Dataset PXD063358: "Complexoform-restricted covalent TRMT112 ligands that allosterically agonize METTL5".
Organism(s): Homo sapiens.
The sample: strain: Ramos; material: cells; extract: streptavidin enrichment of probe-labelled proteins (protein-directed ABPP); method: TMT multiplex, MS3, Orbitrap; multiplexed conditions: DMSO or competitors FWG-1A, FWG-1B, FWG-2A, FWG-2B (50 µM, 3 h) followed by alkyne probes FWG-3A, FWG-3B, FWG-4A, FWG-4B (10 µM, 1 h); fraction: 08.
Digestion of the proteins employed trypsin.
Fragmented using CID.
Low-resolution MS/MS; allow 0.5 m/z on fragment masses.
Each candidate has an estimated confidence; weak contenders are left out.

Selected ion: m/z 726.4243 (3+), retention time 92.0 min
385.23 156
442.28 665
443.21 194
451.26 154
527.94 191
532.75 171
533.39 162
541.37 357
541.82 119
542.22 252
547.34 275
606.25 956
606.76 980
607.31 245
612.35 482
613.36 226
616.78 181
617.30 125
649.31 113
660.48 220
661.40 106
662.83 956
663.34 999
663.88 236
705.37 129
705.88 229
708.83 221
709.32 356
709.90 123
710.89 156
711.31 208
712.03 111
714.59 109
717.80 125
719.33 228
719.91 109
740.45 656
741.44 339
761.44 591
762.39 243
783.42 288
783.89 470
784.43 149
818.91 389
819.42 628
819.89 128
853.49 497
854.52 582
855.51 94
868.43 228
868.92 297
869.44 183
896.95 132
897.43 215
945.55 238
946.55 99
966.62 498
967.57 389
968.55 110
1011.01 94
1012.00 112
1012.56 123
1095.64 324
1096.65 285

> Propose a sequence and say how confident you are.
[TMTpro]-IEITPSHELIQAVGPLR
Conf.: firm
Close rivals: none found

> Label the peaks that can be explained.
385.23,y3
442.28,y4
443.21,y4 isotope
541.37,y5
541.82,b7++
547.34,b2
606.76,b8++
612.35,y6
613.36,y6 isotope
616.78,y11++
660.48,y12++ or b3
663.34,b9++
709.32,y13++
719.33,b10++
740.45,y7
741.44,y7 isotope
761.44,b4
762.39,b4 isotope
783.89,b11++
819.42,b12++
853.49,y8
868.43,b13++
896.95,b14++
945.55,b6 or b15++
966.62,y9
967.57,y9 isotope
1095.64,y10
1096.65,y10 isotope

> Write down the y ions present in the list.
y3, y4, y5, y6, y7, y8, y9, y10, y11 and y13.

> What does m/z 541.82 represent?
Ion b7++ is the peak at m/z 541.82: the first 7 residues (IEITPSH), charge 2+.

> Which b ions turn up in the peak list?
b2, b4, b7, b8, b9, b10, b11, b12, b13 and b14.